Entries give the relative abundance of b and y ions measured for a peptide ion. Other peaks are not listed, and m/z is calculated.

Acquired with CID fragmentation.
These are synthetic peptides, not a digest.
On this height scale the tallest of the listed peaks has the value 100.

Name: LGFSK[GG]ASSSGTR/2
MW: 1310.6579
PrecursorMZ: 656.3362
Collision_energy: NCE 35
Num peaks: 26
276.167 2 y2
318.181 1 b3
333.188 3 y3
405.213 2 b4
420.220 7 y4
446.730 2 b8++
454.233 4 y8++
490.246 2 b9++
497.749 9 y9++
507.252 10 y5
518.757 2 b10++
569.280 1 b11++
571.283 21 y10++
594.284 23 y6
599.794 20 y11++
647.351 100 b5
665.321 26 y7
718.388 12 b6
805.420 7 b7
892.452 4 b8
907.459 6 y8
979.484 3 b9
994.491 6 y9
1036.506 2 b10
1137.553 2 b11
1141.560 1 y10

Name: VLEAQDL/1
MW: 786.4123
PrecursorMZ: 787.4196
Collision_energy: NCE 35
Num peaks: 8
342.202 13 b3
375.187 15 y3
413.239 18 b4
446.225 18 y4
541.298 55 b5
575.267 19 y5
656.325 100 b6
688.351 5 y6

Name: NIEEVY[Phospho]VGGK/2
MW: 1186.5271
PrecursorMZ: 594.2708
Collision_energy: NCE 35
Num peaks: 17
204.134 2 y2
228.134 25 b2
261.156 5 y3
357.177 17 b3
360.224 8 y4
480.707 6 y8++
486.219 14 b4
537.249 8 y9++
585.288 35 b5
603.254 29 y5
702.322 24 y6
828.318 6 b6
831.365 26 y7
927.386 5 b7
960.407 100 y8
984.407 2 b8
1041.429 4 b9